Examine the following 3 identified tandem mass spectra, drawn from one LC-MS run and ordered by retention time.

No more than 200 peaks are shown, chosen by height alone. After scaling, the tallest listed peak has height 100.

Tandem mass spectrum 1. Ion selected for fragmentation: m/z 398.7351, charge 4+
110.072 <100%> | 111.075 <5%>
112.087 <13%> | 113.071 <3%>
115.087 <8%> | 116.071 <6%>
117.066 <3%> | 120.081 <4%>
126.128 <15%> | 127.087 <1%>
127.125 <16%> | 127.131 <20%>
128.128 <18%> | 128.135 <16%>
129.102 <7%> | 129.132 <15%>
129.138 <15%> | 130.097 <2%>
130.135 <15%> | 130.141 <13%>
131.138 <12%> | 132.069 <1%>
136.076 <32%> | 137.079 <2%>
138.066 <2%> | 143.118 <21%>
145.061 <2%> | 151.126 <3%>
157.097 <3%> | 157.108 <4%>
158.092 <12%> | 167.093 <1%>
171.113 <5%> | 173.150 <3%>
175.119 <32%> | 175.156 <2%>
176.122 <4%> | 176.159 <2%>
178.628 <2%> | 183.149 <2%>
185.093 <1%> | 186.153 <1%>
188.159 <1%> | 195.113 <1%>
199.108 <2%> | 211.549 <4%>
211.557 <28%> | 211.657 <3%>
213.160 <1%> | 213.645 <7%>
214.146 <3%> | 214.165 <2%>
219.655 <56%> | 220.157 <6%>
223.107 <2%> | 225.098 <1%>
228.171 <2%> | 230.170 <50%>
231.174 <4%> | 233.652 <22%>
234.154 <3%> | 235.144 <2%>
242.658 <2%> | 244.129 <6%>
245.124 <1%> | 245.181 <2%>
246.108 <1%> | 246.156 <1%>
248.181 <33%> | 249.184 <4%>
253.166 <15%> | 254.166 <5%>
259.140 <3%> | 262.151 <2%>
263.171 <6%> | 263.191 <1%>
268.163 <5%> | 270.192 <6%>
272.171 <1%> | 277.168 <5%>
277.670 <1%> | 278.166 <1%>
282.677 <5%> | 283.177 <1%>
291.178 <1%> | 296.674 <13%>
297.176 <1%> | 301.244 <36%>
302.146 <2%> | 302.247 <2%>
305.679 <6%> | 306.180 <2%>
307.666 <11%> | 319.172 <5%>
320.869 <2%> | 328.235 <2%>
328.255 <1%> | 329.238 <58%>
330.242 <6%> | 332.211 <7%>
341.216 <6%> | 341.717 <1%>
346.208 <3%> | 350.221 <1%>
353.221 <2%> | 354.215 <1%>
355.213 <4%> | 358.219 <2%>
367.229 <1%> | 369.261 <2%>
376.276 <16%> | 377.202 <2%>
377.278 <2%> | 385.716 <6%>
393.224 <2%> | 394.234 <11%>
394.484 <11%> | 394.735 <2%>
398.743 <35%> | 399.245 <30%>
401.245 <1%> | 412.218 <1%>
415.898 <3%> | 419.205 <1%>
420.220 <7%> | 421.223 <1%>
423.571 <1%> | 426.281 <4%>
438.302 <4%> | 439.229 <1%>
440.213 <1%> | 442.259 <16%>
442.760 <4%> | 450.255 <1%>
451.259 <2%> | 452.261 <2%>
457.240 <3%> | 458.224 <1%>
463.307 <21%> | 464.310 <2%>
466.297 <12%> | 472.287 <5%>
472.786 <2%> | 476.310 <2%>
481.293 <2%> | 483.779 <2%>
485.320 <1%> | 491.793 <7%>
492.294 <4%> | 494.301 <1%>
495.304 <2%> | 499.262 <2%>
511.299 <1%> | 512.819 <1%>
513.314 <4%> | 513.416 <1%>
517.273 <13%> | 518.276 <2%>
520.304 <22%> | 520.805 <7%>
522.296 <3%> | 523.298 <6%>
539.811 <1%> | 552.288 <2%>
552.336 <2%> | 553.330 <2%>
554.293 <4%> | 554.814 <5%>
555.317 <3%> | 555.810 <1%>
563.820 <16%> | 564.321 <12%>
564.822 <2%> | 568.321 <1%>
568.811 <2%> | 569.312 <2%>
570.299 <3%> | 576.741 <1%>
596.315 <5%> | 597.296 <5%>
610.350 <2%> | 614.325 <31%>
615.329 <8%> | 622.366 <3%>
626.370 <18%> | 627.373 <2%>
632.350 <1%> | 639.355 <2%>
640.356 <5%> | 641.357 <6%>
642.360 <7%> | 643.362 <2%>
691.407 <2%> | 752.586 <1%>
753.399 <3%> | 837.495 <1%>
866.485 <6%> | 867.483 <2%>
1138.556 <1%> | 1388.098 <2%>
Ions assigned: H immonium (110.07) | H immonium 13C (111.08) | R-NH3 immonium (112.09) | internal SG-CO (117.07) | reporter ion (126.13) | reporter ion (127.13) | reporter ion (127.13) | reporter ion (128.13) | reporter ion (128.14) | internal GV-CO (129.10) | reporter ion (129.13) | reporter ion (129.14) | reporter ion (130.14) | reporter ion (130.14) | reporter ion (131.14) | internal SG (145.06) | internal GV (157.10) | y1-H2O+ (157.11) | y1-NH3+ (158.09) | internal PT-CO (171.11) | y1+ (175.12) | y1+ 13C (176.12) | internal PP (195.11) | internal PT (199.11) | internal VL (213.16) | internal HS (225.10) | cleaved tag (230.17) | cleaved tag 13C (231.17) | b2++ (233.65) | b2++ 13C (234.15) | internal SGV (244.13) | y2-NH3+ (245.12) | internal TGS (246.11) | y5++ (259.14) | y2+ (262.15) | b3-H2O++ (268.16) | internal LR (270.19) | b3++ (277.17) | b3++ 13C (277.67) | b4-H2O++ (296.67) | b4-H2O++ 13C (297.18) | a1+ (301.24) | y3-NH3+ (302.15) | a1+ 13C (302.25) | b4++ (305.68) | b4++ 13C (306.18) | y6++ (307.67) | y3+ (319.17) | b1+ (329.24) | b1+ 13C (330.24) | b5-H2O++ (346.21) | b5++ (355.21) | internal VLR (369.26) | y7-NH3++ (377.20) | y7++ (385.72) | precursor-H2O++++ (394.23) | precursor-NH3++++ (394.48) | precursor-NH3++++ 13C (394.74) | y4+ (420.22) | y4+ 13C (421.22) | internal GVLR (426.28) | a2+ (438.30) | internal PPTGS (440.21) | y8++ (442.26) | y8++ 13C (442.76) | internal RPPT (452.26) | b2+ (466.30) | b7-NH3++ (481.29) | y9++ (491.79) | y9++ 13C (492.29) | y5-H2O+ (499.26) | y10-H2O++ (511.30) | y5+ (517.27) | y5+ 13C (518.28) | y10++ (520.30) | y10++ 13C (520.81) | b3+ (553.33) | y11-H2O++ (554.81) | y11-H2O++ 13C (555.32) | y11++ (563.82) | y11++ 13C (564.32) | y11++ 13C2 (564.82) | y6-H2O+ (596.32) | y6-NH3+ (597.30) | b4+ (610.35) | y6+ (614.33) | y6+ 13C (615.33) | y12++ (632.35) | b5-H2O+ (691.41) | y7-NH3+ (753.40) | y8-NH3+ (866.49) | y8-NH3+ 13C (867.48)
Possible sequences: {"(tmt)-VHSGVLRPPTGSR": 0.99}
Error: -2.8 ppm; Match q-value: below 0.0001; Organism: Synechococcus elongatus; Precursor neutral mass: 1590.911 Da

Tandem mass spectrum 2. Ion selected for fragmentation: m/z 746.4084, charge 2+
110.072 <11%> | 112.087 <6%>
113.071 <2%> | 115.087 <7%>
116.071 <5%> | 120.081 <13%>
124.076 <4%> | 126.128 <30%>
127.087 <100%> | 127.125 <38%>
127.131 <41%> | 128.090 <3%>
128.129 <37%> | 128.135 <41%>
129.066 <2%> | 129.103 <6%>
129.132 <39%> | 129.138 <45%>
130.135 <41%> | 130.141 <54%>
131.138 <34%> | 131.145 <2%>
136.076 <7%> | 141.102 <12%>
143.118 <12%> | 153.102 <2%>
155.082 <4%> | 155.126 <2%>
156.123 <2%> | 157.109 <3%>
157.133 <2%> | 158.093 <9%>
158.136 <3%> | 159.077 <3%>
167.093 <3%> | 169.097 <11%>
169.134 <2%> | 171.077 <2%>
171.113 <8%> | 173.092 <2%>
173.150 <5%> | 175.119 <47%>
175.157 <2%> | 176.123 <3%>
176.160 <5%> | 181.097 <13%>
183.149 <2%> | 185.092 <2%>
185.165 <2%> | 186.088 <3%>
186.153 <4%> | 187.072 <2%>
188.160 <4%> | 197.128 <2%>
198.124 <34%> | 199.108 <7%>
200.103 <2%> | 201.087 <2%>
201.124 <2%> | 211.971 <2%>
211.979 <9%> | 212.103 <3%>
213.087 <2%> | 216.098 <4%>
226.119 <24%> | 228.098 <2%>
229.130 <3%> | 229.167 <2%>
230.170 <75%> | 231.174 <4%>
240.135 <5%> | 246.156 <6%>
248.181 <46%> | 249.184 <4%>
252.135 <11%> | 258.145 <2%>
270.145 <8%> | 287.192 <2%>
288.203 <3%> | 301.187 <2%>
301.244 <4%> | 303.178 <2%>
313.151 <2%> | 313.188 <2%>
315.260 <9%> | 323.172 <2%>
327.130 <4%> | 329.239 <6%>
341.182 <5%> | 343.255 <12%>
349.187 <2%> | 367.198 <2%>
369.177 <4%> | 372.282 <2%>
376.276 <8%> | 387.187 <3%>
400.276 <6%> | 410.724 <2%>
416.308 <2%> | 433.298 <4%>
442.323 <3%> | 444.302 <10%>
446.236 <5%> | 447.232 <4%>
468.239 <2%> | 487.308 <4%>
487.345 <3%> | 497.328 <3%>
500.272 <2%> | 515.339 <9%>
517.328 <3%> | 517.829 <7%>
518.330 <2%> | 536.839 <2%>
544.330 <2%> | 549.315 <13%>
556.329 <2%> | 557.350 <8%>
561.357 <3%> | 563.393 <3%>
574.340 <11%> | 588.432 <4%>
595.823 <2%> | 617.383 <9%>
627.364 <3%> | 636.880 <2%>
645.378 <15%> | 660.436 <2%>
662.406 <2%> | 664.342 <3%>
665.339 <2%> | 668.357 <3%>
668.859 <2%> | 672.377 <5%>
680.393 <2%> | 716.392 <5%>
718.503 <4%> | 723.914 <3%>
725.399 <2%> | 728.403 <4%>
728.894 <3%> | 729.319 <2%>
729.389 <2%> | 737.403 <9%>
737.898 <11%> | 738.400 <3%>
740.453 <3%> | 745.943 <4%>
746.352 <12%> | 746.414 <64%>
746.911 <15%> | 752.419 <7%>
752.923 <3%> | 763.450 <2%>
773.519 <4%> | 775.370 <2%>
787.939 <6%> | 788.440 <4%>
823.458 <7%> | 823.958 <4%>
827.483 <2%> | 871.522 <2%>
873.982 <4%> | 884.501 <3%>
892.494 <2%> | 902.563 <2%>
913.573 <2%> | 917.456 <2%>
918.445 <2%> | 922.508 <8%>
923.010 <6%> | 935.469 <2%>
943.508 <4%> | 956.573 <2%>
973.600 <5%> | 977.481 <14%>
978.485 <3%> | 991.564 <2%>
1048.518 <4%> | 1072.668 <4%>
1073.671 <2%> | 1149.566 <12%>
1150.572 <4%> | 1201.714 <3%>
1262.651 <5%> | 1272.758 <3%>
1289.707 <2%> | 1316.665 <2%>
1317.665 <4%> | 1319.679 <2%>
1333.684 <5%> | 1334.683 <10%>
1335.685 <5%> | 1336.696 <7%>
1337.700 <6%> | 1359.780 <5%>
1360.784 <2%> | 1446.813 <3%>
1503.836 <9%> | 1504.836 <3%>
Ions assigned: R-NH3 immonium (112.09) | F immonium (120.08) | reporter ion (126.13) | reporter ion (127.13) | reporter ion (127.13) | reporter ion (128.13) | reporter ion (128.14) | reporter ion (129.13) | reporter ion (129.14) | reporter ion (130.14) | reporter ion (130.14) | reporter ion (131.14) | reporter ion (131.15) | y1-H2O+ (157.11) | y1-NH3+ (158.09) | y1+ (175.12) | y1+ 13C (176.12) | y2-NH3+ (229.13) | cleaved tag (230.17) | cleaved tag 13C (231.17) | y2+ (246.16) | internal TAP-H2O (252.14) | internal TAP (270.15) | internal PQS (313.15) | a1+ (315.26) | b1+ (343.26) | a2+ (416.31) | b2+ (444.30) | a3+ (487.35) | b3-H2O+ (497.33) | b3+ (515.34) | precursor-H2O++ (737.40) | precursor-NH3++ (737.90) | precursor-NH3++ 13C (738.40) | b5+ (740.45) | precursor++ (746.41) | precursor++ 13C (746.91) | b6+ (827.48) | b7+ (884.50) | y9+ (977.48) | y9+ 13C (978.49) | y10+ (1048.52) | y11+ (1149.57) | y11+ 13C (1150.57)
Possible sequences: {"(tmt)-LTAPQSGFSQAR": 0.99}
Error: -1.5 ppm; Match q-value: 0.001; Precursor neutral mass: 1490.802 Da

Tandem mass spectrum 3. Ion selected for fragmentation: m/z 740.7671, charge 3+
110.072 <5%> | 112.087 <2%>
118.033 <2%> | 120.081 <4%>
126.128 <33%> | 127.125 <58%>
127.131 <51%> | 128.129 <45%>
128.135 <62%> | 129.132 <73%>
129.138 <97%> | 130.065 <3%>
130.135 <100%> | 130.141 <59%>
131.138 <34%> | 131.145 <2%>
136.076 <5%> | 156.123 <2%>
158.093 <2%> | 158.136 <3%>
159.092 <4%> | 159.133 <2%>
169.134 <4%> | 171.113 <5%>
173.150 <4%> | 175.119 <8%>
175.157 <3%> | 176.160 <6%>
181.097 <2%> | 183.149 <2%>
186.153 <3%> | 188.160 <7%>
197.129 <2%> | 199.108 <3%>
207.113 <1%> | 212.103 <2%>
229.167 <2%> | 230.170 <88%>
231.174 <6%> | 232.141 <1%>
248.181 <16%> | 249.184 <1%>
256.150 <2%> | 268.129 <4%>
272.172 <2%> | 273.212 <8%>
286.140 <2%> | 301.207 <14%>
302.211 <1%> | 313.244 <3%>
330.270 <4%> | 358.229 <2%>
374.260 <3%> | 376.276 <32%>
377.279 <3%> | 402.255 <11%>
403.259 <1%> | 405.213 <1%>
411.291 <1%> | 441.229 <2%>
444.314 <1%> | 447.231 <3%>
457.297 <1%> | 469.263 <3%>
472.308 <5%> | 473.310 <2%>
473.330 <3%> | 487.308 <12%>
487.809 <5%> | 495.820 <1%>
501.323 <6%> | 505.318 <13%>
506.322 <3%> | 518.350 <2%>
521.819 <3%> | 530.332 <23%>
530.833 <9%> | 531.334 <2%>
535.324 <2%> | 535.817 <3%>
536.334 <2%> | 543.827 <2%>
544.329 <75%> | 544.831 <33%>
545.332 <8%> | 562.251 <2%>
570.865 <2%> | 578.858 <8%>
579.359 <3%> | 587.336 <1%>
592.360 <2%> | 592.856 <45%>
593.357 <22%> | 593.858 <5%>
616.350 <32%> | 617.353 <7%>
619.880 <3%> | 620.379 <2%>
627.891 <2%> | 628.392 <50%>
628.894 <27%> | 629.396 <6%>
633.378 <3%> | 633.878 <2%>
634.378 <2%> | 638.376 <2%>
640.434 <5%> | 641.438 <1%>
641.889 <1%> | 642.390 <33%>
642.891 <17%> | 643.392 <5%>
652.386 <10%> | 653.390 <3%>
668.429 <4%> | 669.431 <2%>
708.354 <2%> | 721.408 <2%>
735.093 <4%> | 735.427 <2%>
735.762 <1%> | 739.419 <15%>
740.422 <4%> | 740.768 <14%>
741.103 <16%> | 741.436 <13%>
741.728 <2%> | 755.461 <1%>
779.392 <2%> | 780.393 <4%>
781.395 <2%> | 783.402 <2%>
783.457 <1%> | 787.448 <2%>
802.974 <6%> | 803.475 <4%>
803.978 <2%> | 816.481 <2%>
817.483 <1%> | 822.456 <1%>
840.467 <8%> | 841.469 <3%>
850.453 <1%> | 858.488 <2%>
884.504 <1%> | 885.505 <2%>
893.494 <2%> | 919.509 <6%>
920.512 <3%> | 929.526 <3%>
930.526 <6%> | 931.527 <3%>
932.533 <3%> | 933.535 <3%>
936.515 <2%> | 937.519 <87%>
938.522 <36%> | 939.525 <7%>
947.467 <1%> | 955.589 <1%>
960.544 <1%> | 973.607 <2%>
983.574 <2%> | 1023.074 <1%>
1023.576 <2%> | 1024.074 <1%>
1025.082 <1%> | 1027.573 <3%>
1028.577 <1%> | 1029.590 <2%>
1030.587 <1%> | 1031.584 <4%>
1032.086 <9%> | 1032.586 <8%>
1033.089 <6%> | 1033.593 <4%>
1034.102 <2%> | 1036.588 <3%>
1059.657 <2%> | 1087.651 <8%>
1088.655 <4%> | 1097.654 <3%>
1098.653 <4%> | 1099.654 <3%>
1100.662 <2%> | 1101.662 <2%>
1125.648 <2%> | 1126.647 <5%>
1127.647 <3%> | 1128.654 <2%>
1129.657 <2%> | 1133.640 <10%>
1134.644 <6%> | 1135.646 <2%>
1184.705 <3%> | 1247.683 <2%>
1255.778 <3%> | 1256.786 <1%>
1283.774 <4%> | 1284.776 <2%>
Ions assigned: F immonium (120.08) | reporter ion (126.13) | reporter ion (127.13) | reporter ion (127.13) | reporter ion (128.13) | reporter ion (128.14) | reporter ion (129.13) | reporter ion (129.14) | reporter ion (130.14) | reporter ion (130.14) | reporter ion (131.14) | reporter ion (131.15) | internal PV-CO (169.13) | internal PT-CO (171.11) | internal PT-H2O (181.10) | internal PV (197.13) | internal PT (199.11) | internal NP (212.10) | cleaved tag (230.17) | cleaved tag 13C (231.17) | internal PTS-H2O (268.13) | a1+ (273.21) | internal PTS (286.14) | b1+ (301.21) | b1+ 13C (302.21) | a2+ (374.26) | y1+ (376.28) | y1+ 13C (377.28) | b2+ (402.26) | b2+ 13C (403.26) | internal K(tmt)N-CO (444.31) | y6++ (469.26) | internal K(tmt)N (472.31) | internal K(tmt)N 13C (473.31) | a3+ (473.33) | b5++ (487.31) | b5++ 13C (487.81) | b3+ (501.32) | y2+ (505.32) | y2+ 13C (506.32) | b6-H2O++ (535.32) | b6-NH3++ (535.82) | b6++ (544.33) | b6++ 13C (544.83) | b6++ 13C2 (545.33) | internal PTSFE (562.25) | internal DK(tmt)N (587.34) | b7++ (592.86) | b7++ 13C (593.36) | b7++ 13C2 (593.86) | b4+ (616.35) | b4+ 13C (617.35) | b8-H2O++ (633.38) | b8-H2O++ 13C (633.88) | y3-H2O+ (634.38) | b8++ (642.39) | b8++ 13C (642.89) | b8++ 13C2 (643.39) | y3+ (652.39) | y3+ 13C (653.39) | internal K(tmt)NPV (668.43) | internal K(tmt)NPV 13C (669.43) | y4-H2O+ (721.41) | precursor-NH3+++ (735.09) | precursor-NH3+++ 13C (735.43) | precursor-NH3+++ 13C2 (735.76) | precursor+++ (740.77) | precursor+++ 13C (741.10) | precursor+++ 13C2 (741.44) | y10++ (802.97) | y10++ 13C (803.48) | y10++ 13C2 (803.98) | y5-H2O+ (822.46) | y5+ (840.47) | y5+ 13C (841.47) | b12++ (858.49) | y6-H2O+ (919.51) | y6-H2O+ 13C (920.51) | y6+ (937.52) | y6+ 13C (938.52) | y6+ 13C2 (939.53) | b5-H2O+ (955.59) | y13++ (960.54) | b5+ (973.61) | y7+ (1036.59) | a6+ (1059.66) | b6+ (1087.65) | b6+ 13C (1088.66) | y8+ (1133.64) | y8+ 13C (1134.64) | y8+ 13C2 (1135.65) | b7+ (1184.71) | y9+ (1247.68) | a8+ (1255.78) | a8+ 13C (1256.79) | b8+ (1283.77) | b8+ 13C (1284.78)
Possible sequences: {"(tmt)-ATVDK(tmt)NPVPTSFEK(tmt)": 0.99}
Error: +1.1 ppm; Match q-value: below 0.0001; Organism: Synechococcus elongatus; Precursor neutral mass: 2219.279 Da

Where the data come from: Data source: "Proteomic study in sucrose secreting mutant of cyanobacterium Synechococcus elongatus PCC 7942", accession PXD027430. Biological source: Synechococcus elongatus PCC 7942 = FACHB-805. Sample conditions: strain: PCC 7942. Enzyme used for proteolysis: trypsin. Measured on Q Exactive HF.